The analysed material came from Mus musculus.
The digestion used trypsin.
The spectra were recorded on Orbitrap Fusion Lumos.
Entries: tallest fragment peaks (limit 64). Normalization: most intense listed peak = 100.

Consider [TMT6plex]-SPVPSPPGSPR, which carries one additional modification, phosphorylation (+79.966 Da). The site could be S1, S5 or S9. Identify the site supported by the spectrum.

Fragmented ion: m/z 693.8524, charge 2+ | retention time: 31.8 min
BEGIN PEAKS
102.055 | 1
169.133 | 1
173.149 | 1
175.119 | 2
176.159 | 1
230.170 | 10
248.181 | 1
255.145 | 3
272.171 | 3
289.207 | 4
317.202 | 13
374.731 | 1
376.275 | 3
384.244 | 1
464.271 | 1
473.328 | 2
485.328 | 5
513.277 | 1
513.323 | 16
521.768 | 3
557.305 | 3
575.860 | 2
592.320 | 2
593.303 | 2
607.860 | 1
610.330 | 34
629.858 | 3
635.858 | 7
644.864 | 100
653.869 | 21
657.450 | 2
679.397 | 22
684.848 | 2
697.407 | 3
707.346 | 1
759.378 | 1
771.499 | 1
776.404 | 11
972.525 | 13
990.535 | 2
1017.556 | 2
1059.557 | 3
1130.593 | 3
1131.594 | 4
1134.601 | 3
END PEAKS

It sits on S5: [TMT6plex]-SPVPS[Phospho]PPGSPR. For b1 at 317.202 and b3 at 513.323, S5 gives a match and placement on S1 gives none. S5 accounts for y5 at 513.277 and y6 at 610.330, which S9 cannot do.

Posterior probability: 0.99
Peak identities:
mz,ion
175.12,y1
272.17,y2
513.28,y5
610.33,y6
317.20,b1
513.32,b3
255.15,y2-NH3
592.32,y6-H2O
593.30,y6-NH3
776.40,y8-H3PO4
972.53,y10-H3PO4
679.40,b5-H3PO4
1017.56,b9-H3PO4
289.21,a1
485.33,a3
644.86,parent-H3PO4²⁺
684.85,parent-H2O²⁺
230.17,whole tag